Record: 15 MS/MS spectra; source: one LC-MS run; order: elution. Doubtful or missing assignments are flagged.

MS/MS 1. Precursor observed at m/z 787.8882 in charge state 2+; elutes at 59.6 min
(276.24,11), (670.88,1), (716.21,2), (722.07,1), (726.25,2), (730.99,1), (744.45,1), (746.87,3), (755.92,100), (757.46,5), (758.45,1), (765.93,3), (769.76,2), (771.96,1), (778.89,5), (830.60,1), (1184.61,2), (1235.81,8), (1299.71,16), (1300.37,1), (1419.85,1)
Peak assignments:
b11: 1299.71
y2: 276.24
prec-H2O(2+): 778.89
Best match: [+229.1629]-SGGTTM[+15.9949]YAGIDTR
P(correct): 60%

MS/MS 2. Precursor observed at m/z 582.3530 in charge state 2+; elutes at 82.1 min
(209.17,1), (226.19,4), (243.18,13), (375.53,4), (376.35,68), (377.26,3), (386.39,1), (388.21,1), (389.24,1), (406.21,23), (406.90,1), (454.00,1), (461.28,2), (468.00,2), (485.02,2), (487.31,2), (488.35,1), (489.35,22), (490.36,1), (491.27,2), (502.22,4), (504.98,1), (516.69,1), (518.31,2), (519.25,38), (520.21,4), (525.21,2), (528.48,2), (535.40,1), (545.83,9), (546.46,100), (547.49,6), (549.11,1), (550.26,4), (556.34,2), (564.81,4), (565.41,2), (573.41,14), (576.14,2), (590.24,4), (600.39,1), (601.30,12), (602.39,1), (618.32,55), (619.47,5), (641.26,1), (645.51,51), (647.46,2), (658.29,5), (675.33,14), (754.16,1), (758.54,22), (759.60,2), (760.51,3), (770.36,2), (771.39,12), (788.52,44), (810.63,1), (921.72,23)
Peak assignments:
y3: 546.46
y1: 376.35
b5: 618.32
y4: 645.51
b7: 788.52
b4: 519.25
b3: 406.21
y6: 921.72
y2: 489.35
y5: 758.54
prec-H2O(2+): 573.41
b6: 675.33
b2: 243.18
b7-NH3: 771.39
b5-NH3: 601.30
y3+i: 547.49
b6-NH3: 658.29
b5+i: 619.47
b2-NH3: 226.19
b4-NH3: 502.22
b4+i: 520.21
a7: 760.51
y1+i: 377.26
b7-H2O: 770.36
y6(2+): 461.28
y5+i: 759.60
y2+i: 490.36
b5-NH3+i: 602.39
Best match: NQYLVGIK[+229.1629]
P(correct): 99%
Modifications: a TMT 6/10/11-plex tag on K8 | Intensity explained: 90%

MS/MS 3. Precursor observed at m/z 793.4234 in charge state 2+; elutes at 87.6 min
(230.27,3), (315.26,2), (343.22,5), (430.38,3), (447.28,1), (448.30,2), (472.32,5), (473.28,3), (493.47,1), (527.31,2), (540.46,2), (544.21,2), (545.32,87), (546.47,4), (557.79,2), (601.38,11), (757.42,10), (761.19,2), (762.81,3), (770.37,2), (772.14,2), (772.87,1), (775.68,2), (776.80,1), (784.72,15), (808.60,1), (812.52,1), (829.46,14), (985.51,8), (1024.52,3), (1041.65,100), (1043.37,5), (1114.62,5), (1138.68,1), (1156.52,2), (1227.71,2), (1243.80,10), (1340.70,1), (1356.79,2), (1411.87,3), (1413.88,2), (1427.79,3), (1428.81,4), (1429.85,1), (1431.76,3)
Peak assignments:
y9: 1041.65
b3: 545.32
prec-H2O(2+): 784.72
y7: 829.46
y5: 601.38
b5: 757.42
y11: 1243.80
b7: 985.51
b1: 343.22
b8: 1114.62
y4: 472.32
b3+i: 546.47
b11: 1411.87
b2: 430.38
y9-NH3: 1024.52
b9: 1227.71
a1: 315.26
b3-H2O: 527.31
b10: 1340.70
Best match: [+229.1629]-ISDPN[+0.9840]NNELLAR
P(correct): 99%
Modifications: a TMT 6/10/11-plex tag on the N-terminus and deamidation on N5 | Intensity explained: 85%

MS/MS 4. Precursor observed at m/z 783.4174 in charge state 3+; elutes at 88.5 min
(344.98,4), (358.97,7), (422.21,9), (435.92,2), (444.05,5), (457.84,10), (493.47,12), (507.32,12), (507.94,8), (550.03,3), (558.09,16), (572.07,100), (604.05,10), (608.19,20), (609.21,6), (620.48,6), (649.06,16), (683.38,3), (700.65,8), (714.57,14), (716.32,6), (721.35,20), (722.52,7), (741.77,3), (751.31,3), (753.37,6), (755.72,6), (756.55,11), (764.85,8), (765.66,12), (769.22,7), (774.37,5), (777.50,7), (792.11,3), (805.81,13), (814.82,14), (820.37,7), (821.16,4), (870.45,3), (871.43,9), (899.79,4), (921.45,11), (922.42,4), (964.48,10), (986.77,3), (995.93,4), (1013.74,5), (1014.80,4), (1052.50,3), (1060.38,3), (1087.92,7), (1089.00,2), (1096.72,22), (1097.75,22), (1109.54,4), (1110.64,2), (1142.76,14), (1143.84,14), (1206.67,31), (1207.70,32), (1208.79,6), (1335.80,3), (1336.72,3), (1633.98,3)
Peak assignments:
b6(2+): 572.07
y11: 1206.67
y6: 721.35
y5: 608.19
b8(2+): 649.06
b6: 1142.76
b11(2+): 814.82
b9(2+): 714.57
b11-H2O(2+) or b11-NH3(2+): 805.81
b5(2+): 507.32
y8: 921.45
y11(2+): 604.05
b14(2+): 964.48
b4(2+): 457.84
y3: 422.21
b12(2+): 871.43
b10(2+): 764.85
y7: 820.37
y6+i: 722.52
b2(2+): 358.97
y5+i: 609.21
b7(2+): 620.48
b5: 1013.74
y10: 1109.54
b13(2+): 899.79
y8+i: 922.42
y9: 1052.50
y10+i: 1110.64
Best match: [+229.1629]-EK[+229.1629]PTVQ[+0.9840]PGMTVLGESC[+57.0215]R
P(correct): 98%
Modifications: a TMT 6/10/11-plex tag on the N-terminus, a TMT 6/10/11-plex tag on K2, deamidation on Q6 and carbamidomethylation on C16 | Intensity explained: 59%

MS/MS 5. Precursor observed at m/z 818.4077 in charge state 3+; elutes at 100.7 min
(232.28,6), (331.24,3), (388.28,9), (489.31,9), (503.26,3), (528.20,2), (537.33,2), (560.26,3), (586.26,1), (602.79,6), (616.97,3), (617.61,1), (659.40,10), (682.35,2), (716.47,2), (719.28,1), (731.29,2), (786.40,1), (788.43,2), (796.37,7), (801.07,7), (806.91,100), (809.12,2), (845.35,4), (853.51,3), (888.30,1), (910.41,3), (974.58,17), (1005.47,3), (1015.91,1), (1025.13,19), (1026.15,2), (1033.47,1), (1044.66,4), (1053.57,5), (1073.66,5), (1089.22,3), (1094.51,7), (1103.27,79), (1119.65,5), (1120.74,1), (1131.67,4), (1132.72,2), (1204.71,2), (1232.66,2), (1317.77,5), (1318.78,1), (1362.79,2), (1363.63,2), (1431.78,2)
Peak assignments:
y4: 388.28
y5: 489.31
y2: 232.28
y11: 1119.65
b9: 1073.66
y12(2+): 616.97
y10: 1005.47
y10(2+): 503.26
y11(2+): 560.26
y12: 1232.66
y8: 788.43
y11+i: 1120.74
Best match: [+229.1629]-TALADGDSIM[+15.9949]INC[+57.0215]GGNQTGVGR isolated at M+1
P(correct): 90%
Modifications: a TMT 6/10/11-plex tag on the N-terminus, oxidation on M10 and carbamidomethylation on C13 | Intensity explained: 14%

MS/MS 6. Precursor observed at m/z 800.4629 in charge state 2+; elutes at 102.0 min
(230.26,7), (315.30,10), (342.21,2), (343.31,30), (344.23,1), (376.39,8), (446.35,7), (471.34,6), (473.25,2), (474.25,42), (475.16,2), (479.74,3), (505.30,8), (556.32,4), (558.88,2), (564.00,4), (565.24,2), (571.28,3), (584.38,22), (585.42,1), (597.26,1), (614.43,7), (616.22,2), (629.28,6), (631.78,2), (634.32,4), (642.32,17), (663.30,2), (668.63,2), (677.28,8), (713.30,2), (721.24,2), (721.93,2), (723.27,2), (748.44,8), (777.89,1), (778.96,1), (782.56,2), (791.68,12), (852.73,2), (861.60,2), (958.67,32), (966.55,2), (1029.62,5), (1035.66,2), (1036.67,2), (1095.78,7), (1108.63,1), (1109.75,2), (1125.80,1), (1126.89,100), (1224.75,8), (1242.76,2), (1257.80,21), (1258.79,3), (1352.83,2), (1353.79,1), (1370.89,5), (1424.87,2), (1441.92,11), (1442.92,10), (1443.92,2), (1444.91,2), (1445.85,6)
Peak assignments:
y8: 1126.89
b2: 474.25
y6: 958.67
b1: 343.31
y9: 1257.80
b4: 642.32
prec-H2O(2+): 791.68
a1: 315.30
y2: 505.30
y1: 376.39
y4: 748.44
b9: 1224.75
a2: 446.35
a4: 614.43
b8: 1095.78
y7: 1029.62
y3: 634.32
y8(2+): 564.00
y9+i: 1258.79
b3: 571.28
b2+i: 475.16
b7: 966.55
y8-NH3: 1109.75
b6: 852.73
Best match: [+229.1629]-LMPAPLNQ[+0.9840]EK[+229.1629]
P(correct): 99%
Modifications: a TMT 6/10/11-plex tag on the N-terminus, deamidation on Q8 and a TMT 6/10/11-plex tag on K10 | Intensity explained: 71%

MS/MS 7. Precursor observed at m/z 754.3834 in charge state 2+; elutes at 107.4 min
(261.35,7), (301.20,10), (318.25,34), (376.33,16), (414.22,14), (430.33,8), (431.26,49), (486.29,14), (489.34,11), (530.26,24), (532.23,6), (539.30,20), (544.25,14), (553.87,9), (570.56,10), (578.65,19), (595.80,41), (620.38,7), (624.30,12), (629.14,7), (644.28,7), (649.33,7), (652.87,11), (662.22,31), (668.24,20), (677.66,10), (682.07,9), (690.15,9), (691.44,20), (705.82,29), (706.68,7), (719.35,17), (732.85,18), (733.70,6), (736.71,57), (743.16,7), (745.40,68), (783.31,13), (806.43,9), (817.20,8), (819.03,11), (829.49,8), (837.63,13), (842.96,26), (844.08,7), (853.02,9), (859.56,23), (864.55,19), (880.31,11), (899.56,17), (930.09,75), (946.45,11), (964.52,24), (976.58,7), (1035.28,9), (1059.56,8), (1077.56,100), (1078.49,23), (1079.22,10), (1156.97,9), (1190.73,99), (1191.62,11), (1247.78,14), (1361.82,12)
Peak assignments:
b8: 1077.56
b9: 1190.73
prec-H2O(2+): 745.40
y4: 431.26
y3: 318.25
y9 or b7: 964.52
b8+i: 1078.49
b4: 691.44
b3 or y5: 544.25
b10: 1247.78
y4-NH3: 414.22
b11: 1361.82
b7-H2O: 946.45
b9+i: 1191.62
y3-NH3: 301.20
b5: 806.43
b8-H2O: 1059.56
y2: 261.35
Best match: [+229.1629]-GQEFN[+0.9840]GTIIGNQ
P(correct): 95%
Modifications: a TMT 6/10/11-plex tag on the N-terminus and deamidation on N5 | Intensity explained: 42%

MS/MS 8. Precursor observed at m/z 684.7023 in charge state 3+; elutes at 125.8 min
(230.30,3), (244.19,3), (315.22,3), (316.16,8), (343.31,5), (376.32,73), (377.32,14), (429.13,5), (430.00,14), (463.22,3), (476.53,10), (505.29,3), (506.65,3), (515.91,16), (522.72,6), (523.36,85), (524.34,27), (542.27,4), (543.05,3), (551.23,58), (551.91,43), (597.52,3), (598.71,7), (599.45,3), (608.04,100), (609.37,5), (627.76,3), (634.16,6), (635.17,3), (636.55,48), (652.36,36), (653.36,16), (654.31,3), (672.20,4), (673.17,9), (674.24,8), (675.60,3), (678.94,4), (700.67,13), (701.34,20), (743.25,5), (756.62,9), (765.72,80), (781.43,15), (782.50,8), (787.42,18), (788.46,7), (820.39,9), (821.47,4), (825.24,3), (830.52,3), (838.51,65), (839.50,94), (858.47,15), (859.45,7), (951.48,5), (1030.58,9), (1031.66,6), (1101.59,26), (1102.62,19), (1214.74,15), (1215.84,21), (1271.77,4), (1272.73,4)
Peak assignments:
b10(2+): 608.04
y2: 523.36
b13(2+): 765.72
y1: 376.32
y5: 838.51
b9(2+): 551.23
b11(2+): 636.55
y3: 652.36
y2+i: 524.34
b9: 1101.59
b12(2+): 701.34
b9+i: 1102.62
b5: 787.42
y3+i: 653.36
b8(2+): 515.91
y4: 781.43
b10: 1214.74
b6: 858.47
b6(2+): 430.00
y1+i: 377.32
y6(2+): 476.53
b13-H2O(2+): 756.62
y5-H2O: 820.39
b8: 1030.58
y4+i: 782.50
b5+i: 788.46
b6+i: 859.45
b8+i: 1031.66
b1: 343.31
y6: 951.48
b9-H2O(2+): 542.27
b11: 1271.77
a1: 315.22
y2-H2O: 505.29
Best match: [+229.1629]-ISN[+0.9840]EIAGDALGEEFK[+229.1629]
P(correct): 90%
Modifications: a TMT 6/10/11-plex tag on the N-terminus, deamidation on N3 and a TMT 6/10/11-plex tag on K15 | Intensity explained: 75%

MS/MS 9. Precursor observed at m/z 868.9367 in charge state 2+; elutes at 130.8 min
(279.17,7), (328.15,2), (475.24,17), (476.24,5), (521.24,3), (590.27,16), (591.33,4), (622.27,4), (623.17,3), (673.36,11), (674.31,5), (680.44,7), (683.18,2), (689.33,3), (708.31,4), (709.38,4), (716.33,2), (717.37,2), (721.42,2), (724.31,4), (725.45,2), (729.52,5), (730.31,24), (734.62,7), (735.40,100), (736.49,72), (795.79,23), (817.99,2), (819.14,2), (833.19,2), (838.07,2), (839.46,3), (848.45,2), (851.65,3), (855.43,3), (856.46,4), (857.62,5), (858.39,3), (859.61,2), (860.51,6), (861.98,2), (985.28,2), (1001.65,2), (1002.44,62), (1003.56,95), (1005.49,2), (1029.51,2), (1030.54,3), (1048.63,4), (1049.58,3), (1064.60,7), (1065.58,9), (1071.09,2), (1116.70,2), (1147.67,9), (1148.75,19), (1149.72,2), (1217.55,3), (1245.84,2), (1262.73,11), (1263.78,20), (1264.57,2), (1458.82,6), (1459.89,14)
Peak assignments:
b5: 735.40
y9: 1002.44
y4: 475.24
y5: 590.27
b10: 1262.73
b9: 1147.67
y2: 279.17
b12: 1458.82
y4+i: 476.24
y5+i: 591.33
b4: 622.27
b8: 1048.63
b8-H2O: 1030.54
b8+i: 1049.58
y6: 689.33
b3: 521.24
Best match: [+229.1629]-GYATIPSQ[+0.9840]VDPVME
P(correct): 95%
Modifications: a TMT 6/10/11-plex tag on the N-terminus and deamidation on Q8 | Intensity explained: 39%

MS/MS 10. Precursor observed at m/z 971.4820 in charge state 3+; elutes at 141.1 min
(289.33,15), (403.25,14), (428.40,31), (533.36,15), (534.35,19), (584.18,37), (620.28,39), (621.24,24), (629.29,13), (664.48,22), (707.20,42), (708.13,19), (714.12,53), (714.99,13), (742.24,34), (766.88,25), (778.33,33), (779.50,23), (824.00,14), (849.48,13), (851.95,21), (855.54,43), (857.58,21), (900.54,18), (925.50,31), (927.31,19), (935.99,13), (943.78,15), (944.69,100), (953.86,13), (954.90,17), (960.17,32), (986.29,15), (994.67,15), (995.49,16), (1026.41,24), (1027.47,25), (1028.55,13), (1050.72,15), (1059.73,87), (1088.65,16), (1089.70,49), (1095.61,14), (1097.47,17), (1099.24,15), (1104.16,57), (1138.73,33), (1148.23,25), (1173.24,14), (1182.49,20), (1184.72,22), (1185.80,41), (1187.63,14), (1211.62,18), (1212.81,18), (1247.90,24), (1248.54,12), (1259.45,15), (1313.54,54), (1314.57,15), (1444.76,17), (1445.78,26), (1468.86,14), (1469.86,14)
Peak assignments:
y6: 707.20
y5: 620.28
y7: 778.33
y8: 925.50
b2: 428.40
b8: 1027.47
y9: 1026.41
y6+i: 708.13
y11: 1211.62
b12: 1444.76
y10: 1097.47
y4: 533.36
b17(2+) or y18(2+): 943.78
b18(2+): 994.67
b9: 1187.63
Best match: [+229.1629]-VVGPN[+0.9840]C[+57.0215]LGC[+57.0215]ASVSGLNATFASSMINR
P(correct): 90%
Modifications: a TMT 6/10/11-plex tag on the N-terminus, deamidation on N5, carbamidomethylation on C6 and carbamidomethylation on C9 | Intensity explained: 22%

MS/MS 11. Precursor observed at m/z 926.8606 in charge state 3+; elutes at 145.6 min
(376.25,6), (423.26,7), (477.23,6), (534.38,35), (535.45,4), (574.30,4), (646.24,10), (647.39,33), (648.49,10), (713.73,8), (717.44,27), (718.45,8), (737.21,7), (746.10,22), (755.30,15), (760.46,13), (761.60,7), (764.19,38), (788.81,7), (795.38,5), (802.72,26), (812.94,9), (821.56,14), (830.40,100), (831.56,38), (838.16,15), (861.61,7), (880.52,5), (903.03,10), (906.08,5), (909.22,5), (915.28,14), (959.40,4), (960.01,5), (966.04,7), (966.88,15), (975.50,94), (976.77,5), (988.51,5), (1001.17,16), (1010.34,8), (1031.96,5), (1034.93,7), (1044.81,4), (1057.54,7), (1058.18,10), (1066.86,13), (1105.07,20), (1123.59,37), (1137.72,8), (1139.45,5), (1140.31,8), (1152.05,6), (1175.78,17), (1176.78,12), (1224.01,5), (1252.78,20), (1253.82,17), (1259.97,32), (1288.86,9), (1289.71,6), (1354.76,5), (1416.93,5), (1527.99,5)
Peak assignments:
b6: 830.40
y7: 975.50
b6+i: 831.56
y12(2+): 764.19
y19(2+) or b19(2+): 1123.59
y3: 534.38
y4: 647.39
b5: 717.44
b13(2+): 802.72
b12(2+): 746.10
b10: 1252.78
b10+i: 1253.82
y9: 1175.78
b17-H2O(2+): 1001.17
y12-H2O(2+) or y12-NH3(2+): 755.30
b14(2+): 838.16
y13(2+): 821.56
b18(2+): 1066.86
y5: 760.46
y9+i: 1176.78
y4+i: 648.49
b4: 646.24
y10: 1288.86
b9: 1137.72
b5+i: 718.45
b17(2+): 1010.34
y11(2+): 713.73
y6: 861.61
y16-H2O(2+): 966.04
y5+i: 761.60
y10+i: 1289.71
y1: 376.25
y2: 477.23
y17(2+): 1031.96
y3+i: 535.45
Best match: [+229.1629]-DTSLALPPLN[+0.9840]THLAENTILGTK[+229.1629]
P(correct): 98%
Modifications: a TMT 6/10/11-plex tag on the N-terminus, deamidation on N10 and a TMT 6/10/11-plex tag on K22 | Intensity explained: 75%

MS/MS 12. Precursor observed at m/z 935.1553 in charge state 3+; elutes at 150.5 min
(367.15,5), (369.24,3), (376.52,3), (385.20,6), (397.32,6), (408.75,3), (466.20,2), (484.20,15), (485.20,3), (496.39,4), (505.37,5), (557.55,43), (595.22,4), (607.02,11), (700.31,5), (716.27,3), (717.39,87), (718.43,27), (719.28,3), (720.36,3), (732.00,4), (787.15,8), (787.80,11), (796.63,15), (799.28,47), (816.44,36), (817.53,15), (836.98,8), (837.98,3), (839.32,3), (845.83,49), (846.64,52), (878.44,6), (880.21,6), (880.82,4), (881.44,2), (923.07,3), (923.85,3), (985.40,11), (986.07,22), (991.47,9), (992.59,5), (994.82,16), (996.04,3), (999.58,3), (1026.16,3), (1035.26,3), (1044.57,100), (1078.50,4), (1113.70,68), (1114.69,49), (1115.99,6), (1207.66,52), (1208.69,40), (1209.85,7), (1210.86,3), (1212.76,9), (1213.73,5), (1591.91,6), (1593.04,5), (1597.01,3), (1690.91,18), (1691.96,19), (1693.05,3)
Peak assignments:
y4: 717.39
y8: 1113.70
b9: 1207.66
b14(2+): 845.83
y8+i: 1114.69
y13(2+): 799.28
y8(2+): 557.55
b9+i: 1208.69
y5: 816.44
y4+i: 718.43
b14+i: 1691.96
b14: 1690.91
b17(2+): 994.82
b13(2+): 796.63
y5+i: 817.53
y9(2+): 607.02
b17-H2O(2+): 985.40
b13-H2O(2+) or b13-NH3(2+): 787.80
b7: 991.47
y9: 1212.76
b14-H2O(2+): 836.98
b13: 1591.91
b6: 878.44
b7+i: 992.59
y2: 505.37
y9+i: 1213.73
b13+i: 1593.04
b12(2+): 732.00
b8: 1078.50
b4: 720.36
y13: 1597.01
b18-H2O(2+): 1035.26
y5(2+): 408.75
Best match: [+229.1629]-MPDFSALSQ[+0.9840]PGTEVPSLVPDEK[+229.1629]
P(correct): 98%
Modifications: a TMT 6/10/11-plex tag on the N-terminus, deamidation on Q9 and a TMT 6/10/11-plex tag on K22 | Intensity explained: 70%

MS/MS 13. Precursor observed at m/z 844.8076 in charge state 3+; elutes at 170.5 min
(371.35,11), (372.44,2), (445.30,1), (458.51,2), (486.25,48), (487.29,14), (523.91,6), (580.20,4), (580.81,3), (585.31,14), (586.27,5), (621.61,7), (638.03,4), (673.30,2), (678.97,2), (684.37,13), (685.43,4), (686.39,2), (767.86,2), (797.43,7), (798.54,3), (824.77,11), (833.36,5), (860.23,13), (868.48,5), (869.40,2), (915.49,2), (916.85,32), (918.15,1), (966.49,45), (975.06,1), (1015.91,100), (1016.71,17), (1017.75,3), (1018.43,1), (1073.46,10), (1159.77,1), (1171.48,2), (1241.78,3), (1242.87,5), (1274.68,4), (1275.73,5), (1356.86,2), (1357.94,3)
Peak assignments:
y4: 486.25
y5: 585.31
y4+i: 487.29
y6: 684.37
y3: 371.35
y11(2+): 621.61
y7: 797.43
y5+i: 586.27
y8: 868.48
y11: 1241.78
y7+i: 798.54
y12: 1356.86
y12(2+): 678.97
b4: 673.30
b6: 915.49
y3+i: 372.44
y8+i: 869.40
Best match: [+229.1629]-TQTLNQM[+15.9949]LDPYLAIVVDPVR isolated at M+1
P(correct): 80%
Lower-ranked matches: [+229.1629]-TQTLN[+0.9840]QM[+15.9949]LDPYLAIVVDPVR 5%

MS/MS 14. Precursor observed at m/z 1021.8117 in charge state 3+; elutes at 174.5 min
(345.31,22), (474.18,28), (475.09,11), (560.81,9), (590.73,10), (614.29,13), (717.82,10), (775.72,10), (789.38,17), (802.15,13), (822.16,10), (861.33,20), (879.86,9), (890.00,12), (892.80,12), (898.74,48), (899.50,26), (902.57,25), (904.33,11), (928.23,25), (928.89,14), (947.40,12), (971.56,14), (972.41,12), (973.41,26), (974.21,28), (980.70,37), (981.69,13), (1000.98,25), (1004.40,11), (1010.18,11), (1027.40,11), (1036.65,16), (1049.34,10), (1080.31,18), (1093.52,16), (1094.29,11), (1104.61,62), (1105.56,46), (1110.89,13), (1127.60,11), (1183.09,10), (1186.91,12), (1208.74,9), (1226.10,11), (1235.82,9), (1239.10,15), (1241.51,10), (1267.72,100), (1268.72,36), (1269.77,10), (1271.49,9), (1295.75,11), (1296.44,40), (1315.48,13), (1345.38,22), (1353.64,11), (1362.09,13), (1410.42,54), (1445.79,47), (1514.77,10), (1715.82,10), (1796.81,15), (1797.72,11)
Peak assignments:
b9: 1267.72
b8: 1104.61
y15(2+): 898.74
b8+i: 1105.56
y16(2+): 980.70
b9+i: 1268.72
y4: 474.18
b7: 973.41
b6: 902.57
y3: 345.31
b5: 789.38
b17-H2O(2+): 1093.52
y15: 1796.81
b19(2+): 1239.10
y8-H2O or y16-H2O(2+): 971.56
y15-H2O(2+): 890.00
y4+i: 475.09
b20(2+): 1295.75
y15+i: 1797.72
Best match: [+229.1629]-LSEDDLAMYPSEMDFTQ[+0.9840]C[+57.0215]LIEVAR
P(correct): 55%

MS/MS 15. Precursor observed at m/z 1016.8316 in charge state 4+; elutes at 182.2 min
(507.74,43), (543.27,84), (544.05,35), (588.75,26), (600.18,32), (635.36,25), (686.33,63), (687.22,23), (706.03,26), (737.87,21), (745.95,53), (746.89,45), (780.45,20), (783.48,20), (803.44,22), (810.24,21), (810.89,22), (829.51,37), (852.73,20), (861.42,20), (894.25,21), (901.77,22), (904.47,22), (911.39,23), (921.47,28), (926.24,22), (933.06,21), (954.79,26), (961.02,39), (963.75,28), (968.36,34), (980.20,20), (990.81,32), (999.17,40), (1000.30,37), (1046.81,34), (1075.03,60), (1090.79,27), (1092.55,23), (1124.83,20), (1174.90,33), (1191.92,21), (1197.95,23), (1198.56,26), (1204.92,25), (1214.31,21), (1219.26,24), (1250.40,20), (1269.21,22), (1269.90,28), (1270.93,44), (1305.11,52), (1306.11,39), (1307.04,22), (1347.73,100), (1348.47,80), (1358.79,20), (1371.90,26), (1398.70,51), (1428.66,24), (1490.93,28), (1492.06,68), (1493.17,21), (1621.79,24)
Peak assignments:
y22(2+): 1347.73
y7: 1046.81
b17(2+): 968.36
y11: 1490.93
b11: 1269.90
y3: 588.75
b7: 901.77
y12(2+): 810.89
y8-H2O: 1191.92
Best match: [+229.1629]-DAATVVDLAIATPLQEPVVLVVEPSPYTQTQIVK[+229.1629] isolated at M+1
P(correct): 90%
Modifications: a TMT 6/10/11-plex tag on the N-terminus and a TMT 6/10/11-plex tag on K34 | Intensity explained: 15%

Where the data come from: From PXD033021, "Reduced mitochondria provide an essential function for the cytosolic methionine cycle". The sample material stems from Paratrimastix pyriformis. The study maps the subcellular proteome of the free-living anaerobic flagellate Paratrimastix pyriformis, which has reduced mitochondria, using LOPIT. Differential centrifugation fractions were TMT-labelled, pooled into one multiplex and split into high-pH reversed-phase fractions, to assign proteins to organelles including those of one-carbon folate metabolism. Digestion was done with trypsin. Instrument and fragmentation method: Orbitrap Fusion, CID. Fragment m/z values are accurate only to about 0.5.